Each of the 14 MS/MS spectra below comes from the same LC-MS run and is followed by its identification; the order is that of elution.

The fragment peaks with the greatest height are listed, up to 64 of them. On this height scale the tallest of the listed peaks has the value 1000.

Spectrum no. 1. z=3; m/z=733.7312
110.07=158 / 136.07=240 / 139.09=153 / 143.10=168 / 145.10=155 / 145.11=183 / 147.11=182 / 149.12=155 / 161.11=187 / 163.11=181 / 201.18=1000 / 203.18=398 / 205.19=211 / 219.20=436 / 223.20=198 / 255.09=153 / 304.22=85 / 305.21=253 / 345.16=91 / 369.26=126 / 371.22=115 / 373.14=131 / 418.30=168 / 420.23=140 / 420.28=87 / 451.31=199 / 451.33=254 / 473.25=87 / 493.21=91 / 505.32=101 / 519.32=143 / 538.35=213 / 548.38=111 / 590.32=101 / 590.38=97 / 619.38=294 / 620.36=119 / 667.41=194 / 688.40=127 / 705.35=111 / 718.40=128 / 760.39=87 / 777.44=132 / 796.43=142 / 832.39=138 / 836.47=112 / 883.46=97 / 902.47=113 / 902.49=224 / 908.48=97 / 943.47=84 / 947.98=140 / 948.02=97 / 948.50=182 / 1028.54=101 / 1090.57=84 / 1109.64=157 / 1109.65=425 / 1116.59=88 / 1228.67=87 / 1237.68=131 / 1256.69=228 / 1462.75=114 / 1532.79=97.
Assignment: (+304.21)-K(+304.21)GEGEFFESEK(+304.21)
Assignment confidence: 0.90
Modified residues: an iTRAQ 8-plex tag on the N-terminus, an iTRAQ 8-plex tag on K1 and an iTRAQ 8-plex tag on K11; Precursor error: -12.2 ppm
Peak identities: 796.43 = y4, 1090.57 = y6, 369.26 = b1(2+), 1109.65 = b5, 1256.69 = b6, 1532.79 = b8, 620.36 = b6-17(2+), 305.21 = cleaved tag

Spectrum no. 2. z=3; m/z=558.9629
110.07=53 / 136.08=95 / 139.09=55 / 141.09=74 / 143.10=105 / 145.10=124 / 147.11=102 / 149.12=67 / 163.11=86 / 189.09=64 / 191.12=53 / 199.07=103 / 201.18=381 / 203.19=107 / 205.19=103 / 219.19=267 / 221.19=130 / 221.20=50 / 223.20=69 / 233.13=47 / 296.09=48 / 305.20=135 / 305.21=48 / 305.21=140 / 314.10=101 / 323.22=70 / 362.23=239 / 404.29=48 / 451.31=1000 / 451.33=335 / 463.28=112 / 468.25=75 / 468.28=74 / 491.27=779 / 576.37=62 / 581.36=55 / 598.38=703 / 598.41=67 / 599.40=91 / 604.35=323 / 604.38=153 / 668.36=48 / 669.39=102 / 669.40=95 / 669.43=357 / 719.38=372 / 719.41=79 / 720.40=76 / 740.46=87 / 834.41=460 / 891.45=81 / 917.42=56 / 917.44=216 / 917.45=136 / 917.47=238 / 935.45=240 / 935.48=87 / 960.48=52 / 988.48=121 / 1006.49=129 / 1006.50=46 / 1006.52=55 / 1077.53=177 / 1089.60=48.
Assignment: (+304.21)-GELDDTAAFK(+304.21)
Assignment confidence: 0.99
Modified residues: an iTRAQ 8-plex tag on the N-terminus and an iTRAQ 8-plex tag on K10; Precursor error: -24.9 ppm
Peak identities: 451.31 = y1, 598.38 = y2, 669.43 = y3, 740.46 = y4, 362.23 = b1, 491.27 = b2, 604.35 = b3, 719.38 = b4, 834.41 = b5, 935.45 = b6, 1006.50 = b7, 1077.53 = b8, 581.36 = y2-17, 917.45 = b6-18, 988.48 = b7-18, 463.28 = a2, 576.37 = a3, 305.21 = cleaved tag

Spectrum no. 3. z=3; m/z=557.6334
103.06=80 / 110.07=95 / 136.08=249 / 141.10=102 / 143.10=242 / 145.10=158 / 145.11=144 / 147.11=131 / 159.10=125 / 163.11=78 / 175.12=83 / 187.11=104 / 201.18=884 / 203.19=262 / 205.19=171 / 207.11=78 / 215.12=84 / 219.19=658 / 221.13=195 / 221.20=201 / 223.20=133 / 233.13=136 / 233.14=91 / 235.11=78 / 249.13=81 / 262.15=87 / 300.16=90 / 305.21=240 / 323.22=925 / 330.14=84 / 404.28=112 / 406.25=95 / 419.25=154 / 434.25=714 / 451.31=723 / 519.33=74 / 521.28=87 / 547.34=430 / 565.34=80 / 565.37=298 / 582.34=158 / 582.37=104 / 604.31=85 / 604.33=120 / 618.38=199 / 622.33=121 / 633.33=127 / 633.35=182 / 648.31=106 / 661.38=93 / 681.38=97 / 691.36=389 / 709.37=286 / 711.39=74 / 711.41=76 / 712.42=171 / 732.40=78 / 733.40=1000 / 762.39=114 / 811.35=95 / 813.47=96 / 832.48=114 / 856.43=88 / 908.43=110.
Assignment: (+304.21)-EIADVQEMK(+304.21)
Assignment confidence: 0.99
Modified residues: an iTRAQ 8-plex tag on the N-terminus and an iTRAQ 8-plex tag on K9; Precursor error: -23.1 ppm; Source protein: ATP synthase subunit d, mitochondrial (Ahy_A09g041504, A0A444XT34); Protein's organism: Arachis hypogaea
Peak identities: 451.31 = y1, 582.37 = y2, 711.41 = y3, 434.25 = b1, 547.34 = b2, 618.38 = b3, 733.40 = b4, 832.48 = b5, 565.34 = y2-17, 406.25 = a1, 300.16 = int(IAD)

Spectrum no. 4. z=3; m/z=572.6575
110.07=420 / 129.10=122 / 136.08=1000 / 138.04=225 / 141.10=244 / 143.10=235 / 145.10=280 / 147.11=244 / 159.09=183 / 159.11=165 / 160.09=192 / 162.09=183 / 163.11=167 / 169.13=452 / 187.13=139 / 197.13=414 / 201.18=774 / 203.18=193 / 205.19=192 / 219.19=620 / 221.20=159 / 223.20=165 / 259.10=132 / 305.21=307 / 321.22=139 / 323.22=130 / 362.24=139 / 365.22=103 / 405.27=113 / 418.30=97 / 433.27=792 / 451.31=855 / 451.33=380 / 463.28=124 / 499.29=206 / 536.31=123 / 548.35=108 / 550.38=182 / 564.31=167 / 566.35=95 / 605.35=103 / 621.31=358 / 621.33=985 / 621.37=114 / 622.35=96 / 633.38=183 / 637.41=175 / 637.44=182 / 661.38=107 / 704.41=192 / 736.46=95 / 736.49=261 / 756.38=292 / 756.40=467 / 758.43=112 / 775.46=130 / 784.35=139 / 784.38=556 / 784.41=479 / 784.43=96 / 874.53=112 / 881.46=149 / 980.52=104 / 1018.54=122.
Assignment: (+304.21)-QMGYPVVSVK(+304.21)
Assignment confidence: 0.99
Modified residues: an iTRAQ 8-plex tag on the N-terminus and an iTRAQ 8-plex tag on K10; Precursor error: -23.0 ppm; Source protein: Aminopeptidase (Ahy_A08g038721, A0A445BU74); Protein's organism: Arachis hypogaea
Peak identities: 451.31 = y1, 550.38 = y2, 637.41 = y3, 736.49 = y4, 433.27 = b1, 564.31 = b2, 621.33 = b3, 784.41 = b4, 881.46 = b5, 980.52 = b6, 405.27 = a1, 536.31 = a2, 756.40 = a4, 136.08 = imm Y, 305.21 = cleaved tag

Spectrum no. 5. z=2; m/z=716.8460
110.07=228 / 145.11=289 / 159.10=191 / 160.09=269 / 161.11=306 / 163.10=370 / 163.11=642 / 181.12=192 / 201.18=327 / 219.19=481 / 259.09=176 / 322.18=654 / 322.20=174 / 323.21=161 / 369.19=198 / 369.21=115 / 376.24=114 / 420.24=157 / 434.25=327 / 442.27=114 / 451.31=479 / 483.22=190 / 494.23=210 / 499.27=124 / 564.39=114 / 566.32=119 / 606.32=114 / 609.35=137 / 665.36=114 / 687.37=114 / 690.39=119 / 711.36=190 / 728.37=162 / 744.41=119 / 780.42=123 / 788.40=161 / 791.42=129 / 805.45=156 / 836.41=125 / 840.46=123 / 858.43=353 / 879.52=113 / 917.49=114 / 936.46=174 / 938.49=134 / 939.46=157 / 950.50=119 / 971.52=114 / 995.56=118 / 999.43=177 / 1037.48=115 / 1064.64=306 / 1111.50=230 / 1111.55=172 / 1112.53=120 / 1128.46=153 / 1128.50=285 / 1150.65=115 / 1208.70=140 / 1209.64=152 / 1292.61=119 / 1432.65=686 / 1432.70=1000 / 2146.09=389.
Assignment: (+304.21)-EYNLDGDFR
Assignment confidence: 0.90
Modified residues: an iTRAQ 8-plex tag on the N-terminus; Precursor error: -11.3 ppm
Peak identities: 322.18 = y2, 494.23 = y4, 836.41 = y7, 434.25 = b1, 711.36 = b3, 939.46 = b5, 1432.70 = prec

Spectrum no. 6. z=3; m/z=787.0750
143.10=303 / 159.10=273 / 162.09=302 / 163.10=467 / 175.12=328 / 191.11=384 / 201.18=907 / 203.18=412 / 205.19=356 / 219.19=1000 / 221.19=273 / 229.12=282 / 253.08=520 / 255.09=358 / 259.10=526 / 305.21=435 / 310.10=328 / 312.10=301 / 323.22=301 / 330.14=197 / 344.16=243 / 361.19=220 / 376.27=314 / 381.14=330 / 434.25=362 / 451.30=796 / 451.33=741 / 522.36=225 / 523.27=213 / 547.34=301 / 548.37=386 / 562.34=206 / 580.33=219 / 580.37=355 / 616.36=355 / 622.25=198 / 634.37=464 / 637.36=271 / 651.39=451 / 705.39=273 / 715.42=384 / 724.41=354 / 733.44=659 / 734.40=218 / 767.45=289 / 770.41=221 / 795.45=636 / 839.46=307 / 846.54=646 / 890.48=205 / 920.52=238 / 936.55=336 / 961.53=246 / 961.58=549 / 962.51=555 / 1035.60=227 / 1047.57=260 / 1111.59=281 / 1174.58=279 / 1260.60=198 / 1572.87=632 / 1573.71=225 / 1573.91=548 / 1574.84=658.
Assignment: (+304.21)-ELSVIDSNSSDISQEK(+304.21)
Assignment confidence: 0.90
Modified residues: an iTRAQ 8-plex tag on the N-terminus and an iTRAQ 8-plex tag on K16; Precursor error: -14.6 ppm
Peak identities: 580.37 = y2, 795.45 = y4, 434.25 = b1, 547.34 = b2, 634.37 = b3, 733.44 = b4, 616.36 = b3-18, 715.42 = b4-18, 305.21 = cleaved tag

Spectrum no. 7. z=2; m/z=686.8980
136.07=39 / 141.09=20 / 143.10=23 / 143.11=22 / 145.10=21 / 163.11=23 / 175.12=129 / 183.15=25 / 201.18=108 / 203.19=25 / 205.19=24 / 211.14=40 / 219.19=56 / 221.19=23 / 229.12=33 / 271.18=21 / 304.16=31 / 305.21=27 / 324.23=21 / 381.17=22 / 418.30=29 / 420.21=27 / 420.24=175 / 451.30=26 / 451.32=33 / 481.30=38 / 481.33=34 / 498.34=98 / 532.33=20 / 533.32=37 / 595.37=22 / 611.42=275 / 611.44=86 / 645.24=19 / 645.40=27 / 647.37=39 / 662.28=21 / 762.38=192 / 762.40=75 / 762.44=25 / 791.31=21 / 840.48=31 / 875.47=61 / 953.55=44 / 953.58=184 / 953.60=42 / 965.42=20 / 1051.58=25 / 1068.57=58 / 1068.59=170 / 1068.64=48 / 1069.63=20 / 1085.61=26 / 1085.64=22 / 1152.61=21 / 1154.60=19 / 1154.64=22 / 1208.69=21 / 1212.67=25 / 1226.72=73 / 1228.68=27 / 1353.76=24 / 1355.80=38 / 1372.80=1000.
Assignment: (+304.21)-DLNDLPLLR
Assignment confidence: 0.99
Modified residues: an iTRAQ 8-plex tag on the N-terminus; Precursor error: -15.6 ppm; Source protein: AIG1-type G domain-containing protein (Ahy_A03g011856, A0A445DRX5); Protein's organism: Arachis hypogaea
Peak identities: 175.12 = y1, 498.34 = y4, 611.42 = y5, 953.58 = y8, 420.24 = b1, 533.32 = b2, 647.37 = b3, 762.40 = b4, 875.47 = b5, 1085.61 = b7, 481.30 = y4-17, 1068.59 = b7-17, 1372.80 = prec, 305.21 = cleaved tag

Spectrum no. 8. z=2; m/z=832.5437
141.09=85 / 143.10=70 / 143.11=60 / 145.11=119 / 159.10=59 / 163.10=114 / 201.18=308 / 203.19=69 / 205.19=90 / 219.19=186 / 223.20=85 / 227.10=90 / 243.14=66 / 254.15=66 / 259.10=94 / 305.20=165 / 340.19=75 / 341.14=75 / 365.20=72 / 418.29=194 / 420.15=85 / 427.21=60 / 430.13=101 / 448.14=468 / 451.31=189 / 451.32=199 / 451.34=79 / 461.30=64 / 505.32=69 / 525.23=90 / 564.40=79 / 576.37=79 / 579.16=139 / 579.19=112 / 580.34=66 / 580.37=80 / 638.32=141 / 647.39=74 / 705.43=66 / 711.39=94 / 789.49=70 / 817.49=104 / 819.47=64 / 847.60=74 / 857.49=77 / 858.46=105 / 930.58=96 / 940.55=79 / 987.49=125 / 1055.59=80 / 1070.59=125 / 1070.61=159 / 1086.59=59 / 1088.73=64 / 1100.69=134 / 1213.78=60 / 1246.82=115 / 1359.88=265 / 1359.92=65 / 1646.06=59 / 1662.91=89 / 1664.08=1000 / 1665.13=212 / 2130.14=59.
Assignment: (+304.21)-LSAAGILGILK(+304.21)
Assignment confidence: 0.90
Modified residues: an iTRAQ 8-plex tag on the N-terminus and an iTRAQ 8-plex tag on K11; Precursor error: -7.7 ppm
Peak identities: 451.32 = y1, 564.40 = y2, 847.60 = y5, 1088.73 = y8, 1246.82 = y10, 418.29 = b1, 505.32 = b2, 576.37 = b3, 930.58 = b7, 1100.69 = b9, 1213.78 = b10, 1664.08 = prec

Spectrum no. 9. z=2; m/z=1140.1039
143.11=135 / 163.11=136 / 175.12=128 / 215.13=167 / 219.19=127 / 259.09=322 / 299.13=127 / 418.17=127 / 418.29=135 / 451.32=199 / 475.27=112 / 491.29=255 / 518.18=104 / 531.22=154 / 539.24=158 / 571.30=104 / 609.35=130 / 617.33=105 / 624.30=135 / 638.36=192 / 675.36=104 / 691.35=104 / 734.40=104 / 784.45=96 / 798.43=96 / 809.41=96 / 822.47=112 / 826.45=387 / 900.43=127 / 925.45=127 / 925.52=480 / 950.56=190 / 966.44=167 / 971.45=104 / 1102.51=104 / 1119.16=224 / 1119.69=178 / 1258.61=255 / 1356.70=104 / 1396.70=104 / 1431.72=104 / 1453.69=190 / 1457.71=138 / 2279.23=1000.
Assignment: (+304.21)-WFALQAMSDVPGNVANVR
Assignment confidence: 0.90
Modified residues: an iTRAQ 8-plex tag on the N-terminus; Precursor error: +4.3 ppm; Source protein: Puromycin-sensitive aminopeptidase (Ahy_A03g012627, A0A445DU18); Protein's organism: Arachis hypogaea
Peak identities: 175.12 = y1, 826.45 = y8, 925.52 = y9, 1258.61 = y12, 1457.71 = y14, 491.29 = b1, 638.36 = b2, 822.47 = b4, 809.41 = y8-17, 418.17 = int(QAMS)

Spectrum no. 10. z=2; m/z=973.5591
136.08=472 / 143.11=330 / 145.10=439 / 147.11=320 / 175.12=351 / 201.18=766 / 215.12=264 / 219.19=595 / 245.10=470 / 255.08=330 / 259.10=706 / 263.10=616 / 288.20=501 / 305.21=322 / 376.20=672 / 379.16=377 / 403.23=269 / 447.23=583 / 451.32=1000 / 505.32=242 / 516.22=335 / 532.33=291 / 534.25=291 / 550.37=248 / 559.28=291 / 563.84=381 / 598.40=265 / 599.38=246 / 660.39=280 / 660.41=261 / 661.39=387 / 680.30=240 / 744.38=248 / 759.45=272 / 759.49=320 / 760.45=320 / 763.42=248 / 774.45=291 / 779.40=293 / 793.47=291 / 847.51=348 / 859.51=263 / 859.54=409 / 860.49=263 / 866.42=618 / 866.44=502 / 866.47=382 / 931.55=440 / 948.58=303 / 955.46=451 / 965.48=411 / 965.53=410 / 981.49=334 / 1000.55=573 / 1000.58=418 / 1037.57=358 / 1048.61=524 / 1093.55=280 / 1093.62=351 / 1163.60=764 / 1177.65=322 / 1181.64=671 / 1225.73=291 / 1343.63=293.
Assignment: (+304.21)-LQDLLTSLC(+57.02)FK(+304.21)
Assignment confidence: 0.90
Modified residues: an iTRAQ 8-plex tag on the N-terminus, carbamidomethylation on C9 and an iTRAQ 8-plex tag on K11; Precursor error: -6.8 ppm; Source protein: Methyltransferase (Ahy_Scaffold1g107339, A0A444WVK0); Protein's organism: Arachis hypogaea
Peak identities: 451.32 = y1, 598.40 = y2, 661.39 = b3, 774.45 = b4

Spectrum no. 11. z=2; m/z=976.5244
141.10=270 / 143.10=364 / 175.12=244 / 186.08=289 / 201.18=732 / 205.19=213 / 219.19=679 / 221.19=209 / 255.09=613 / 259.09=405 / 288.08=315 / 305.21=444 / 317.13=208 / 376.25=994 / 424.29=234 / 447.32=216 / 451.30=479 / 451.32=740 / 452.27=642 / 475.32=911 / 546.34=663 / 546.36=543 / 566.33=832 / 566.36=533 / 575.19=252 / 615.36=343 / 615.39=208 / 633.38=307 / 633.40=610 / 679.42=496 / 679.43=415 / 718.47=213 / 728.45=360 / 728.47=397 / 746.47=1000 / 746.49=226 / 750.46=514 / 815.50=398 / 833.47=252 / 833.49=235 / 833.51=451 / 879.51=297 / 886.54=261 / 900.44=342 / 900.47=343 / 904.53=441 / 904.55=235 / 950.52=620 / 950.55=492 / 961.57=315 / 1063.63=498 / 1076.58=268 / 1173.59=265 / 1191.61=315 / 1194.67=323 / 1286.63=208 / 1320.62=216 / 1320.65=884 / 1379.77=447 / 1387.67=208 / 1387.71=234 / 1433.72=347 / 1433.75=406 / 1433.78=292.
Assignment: (+304.21)-FLTLASDFSSLQYR
Assignment confidence: 0.90
Modified residues: an iTRAQ 8-plex tag on the N-terminus; Precursor error: -0.8 ppm
Peak identities: 175.12 = y1, 900.47 = y7, 1286.63 = y11, 1387.67 = y12, 452.27 = b1, 424.29 = a1, 305.21 = cleaved tag
Probably mixed in: (+304.21)-AVASISAGNDELIGQMIAEAIDK(+304.21) [z=3] - 475.32 = b2, 633.38 = b4, 746.47 = b5, 750.46 = y4, 879.51 = y5, 1063.63 = y7

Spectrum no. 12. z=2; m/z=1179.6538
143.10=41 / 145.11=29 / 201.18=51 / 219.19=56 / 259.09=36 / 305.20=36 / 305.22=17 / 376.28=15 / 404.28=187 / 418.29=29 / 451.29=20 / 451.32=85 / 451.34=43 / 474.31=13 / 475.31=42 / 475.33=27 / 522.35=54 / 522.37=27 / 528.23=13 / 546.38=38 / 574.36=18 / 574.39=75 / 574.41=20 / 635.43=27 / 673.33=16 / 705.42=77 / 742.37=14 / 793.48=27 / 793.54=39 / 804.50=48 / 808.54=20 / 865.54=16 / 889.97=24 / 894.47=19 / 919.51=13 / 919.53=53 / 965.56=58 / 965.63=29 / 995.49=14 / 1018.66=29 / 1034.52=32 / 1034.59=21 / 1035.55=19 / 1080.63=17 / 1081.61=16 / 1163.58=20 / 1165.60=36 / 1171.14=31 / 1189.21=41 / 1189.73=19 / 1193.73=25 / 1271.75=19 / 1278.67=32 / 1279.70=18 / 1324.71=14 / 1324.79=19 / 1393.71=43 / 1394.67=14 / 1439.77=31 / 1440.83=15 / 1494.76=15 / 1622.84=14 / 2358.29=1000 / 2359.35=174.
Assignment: (+304.21)-VAVMVDDMIDTAGTIAK(+304.21)
Assignment confidence: 0.99
Modified residues: an iTRAQ 8-plex tag on the N-terminus and an iTRAQ 8-plex tag on K17; Precursor error: +5.7 ppm
Peak identities: 451.32 = y1, 522.35 = y2, 635.43 = y3, 1080.63 = y8, 1439.77 = y11, 404.28 = b1, 475.33 = b2, 574.39 = b3, 705.42 = b4, 804.50 = b5, 919.53 = b6, 1165.60 = b8, 1278.67 = b9, 1393.71 = b10, 1494.76 = b11, 546.38 = a3, 1171.14 = prec-17(2+), 2358.29 = prec

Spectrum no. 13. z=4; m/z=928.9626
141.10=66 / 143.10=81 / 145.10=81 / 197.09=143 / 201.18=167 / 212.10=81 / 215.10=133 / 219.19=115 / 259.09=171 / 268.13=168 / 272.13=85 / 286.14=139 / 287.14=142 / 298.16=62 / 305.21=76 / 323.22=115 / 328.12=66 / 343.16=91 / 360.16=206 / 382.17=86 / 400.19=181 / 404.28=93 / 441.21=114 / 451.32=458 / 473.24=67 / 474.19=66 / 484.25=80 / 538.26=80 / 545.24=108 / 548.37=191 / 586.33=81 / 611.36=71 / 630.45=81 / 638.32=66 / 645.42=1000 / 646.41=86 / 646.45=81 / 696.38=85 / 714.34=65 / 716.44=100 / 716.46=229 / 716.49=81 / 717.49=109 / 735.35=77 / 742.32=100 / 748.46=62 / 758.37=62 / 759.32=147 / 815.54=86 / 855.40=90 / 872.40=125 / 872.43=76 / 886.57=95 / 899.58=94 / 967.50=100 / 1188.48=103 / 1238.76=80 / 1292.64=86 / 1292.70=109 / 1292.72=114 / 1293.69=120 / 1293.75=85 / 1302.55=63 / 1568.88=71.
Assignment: (+42.01)-ATANPFDLLGDDAEDPSQQLAAAEAMAAAVAPPK(+304.21)
Assignment confidence: 0.90
Modified residues: acetylation on the N-terminus and an iTRAQ 8-plex tag on K34; Precursor error: -0.9 ppm
Peak identities: 451.32 = y1, 548.37 = y2, 645.42 = y3, 323.22 = y3(2+), 716.46 = y4, 815.54 = y5, 886.57 = y6, 215.10 = b2, 286.14 = b3, 400.19 = b4, 759.32 = b7, 872.40 = b8, 197.09 = b2-18, 268.13 = b3-18, 382.17 = b4-18, 855.40 = b8-17, 967.50 = b9-18, 212.10 = int(NP), 287.14 = int(TAN), 360.16 = int(PFD), 473.24 = int(PFDL), 305.21 = cleaved tag

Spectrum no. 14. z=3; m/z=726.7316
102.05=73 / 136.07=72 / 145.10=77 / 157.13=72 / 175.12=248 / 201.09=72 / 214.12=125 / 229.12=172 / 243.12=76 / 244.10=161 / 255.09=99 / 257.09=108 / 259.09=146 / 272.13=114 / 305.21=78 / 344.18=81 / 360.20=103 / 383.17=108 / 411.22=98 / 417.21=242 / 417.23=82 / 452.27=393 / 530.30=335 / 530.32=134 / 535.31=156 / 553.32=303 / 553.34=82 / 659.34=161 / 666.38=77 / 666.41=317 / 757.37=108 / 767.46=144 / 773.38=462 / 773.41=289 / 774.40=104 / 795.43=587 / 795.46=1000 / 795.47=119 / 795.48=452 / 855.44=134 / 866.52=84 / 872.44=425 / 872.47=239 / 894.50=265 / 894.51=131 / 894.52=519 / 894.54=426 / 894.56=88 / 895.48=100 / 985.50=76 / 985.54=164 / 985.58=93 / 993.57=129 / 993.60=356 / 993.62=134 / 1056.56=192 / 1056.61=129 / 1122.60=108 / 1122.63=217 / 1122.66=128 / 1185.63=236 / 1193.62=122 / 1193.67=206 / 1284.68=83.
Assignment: (+304.21)-FTLEVVEAIVNEIGANR
Assignment confidence: 0.99
Modified residues: an iTRAQ 8-plex tag on the N-terminus; Precursor error: -12.3 ppm; Source protein: NADH:flavin oxidoreductase/NADH oxidase N-terminal domain-containing protein (Ahy_B06g085741, A0A444YVF5); Protein's organism: Arachis hypogaea
Peak identities: 175.12 = y1, 360.20 = y3, 417.21 = y4, 530.30 = y5, 659.34 = y6, 773.38 = y7, 872.47 = y8, 985.54 = y9, 1056.56 = y10, 1185.63 = y11, 1284.68 = y12, 452.27 = b1, 553.32 = b2, 666.41 = b3, 795.46 = b4, 894.52 = b5, 993.60 = b6, 1122.63 = b7, 1193.67 = b8, 272.13 = y2-17, 855.44 = y8-17, 535.31 = b2-18, 866.52 = a5, 201.09 = int(EA), 214.12 = int(VN), 229.12 = int(EV), 102.05 = imm E

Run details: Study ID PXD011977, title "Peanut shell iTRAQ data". Species: Arachis hypogaea. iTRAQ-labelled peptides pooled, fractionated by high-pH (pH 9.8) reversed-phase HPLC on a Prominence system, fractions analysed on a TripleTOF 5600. Recorded for this sample: run type: fraction series; material: shell; extract: high-pH reversed-phase peptide fraction; itraq channels: mixed treatment conditions. Protein cleavage by trypsin. Spectra were acquired on TripleTOF 5600.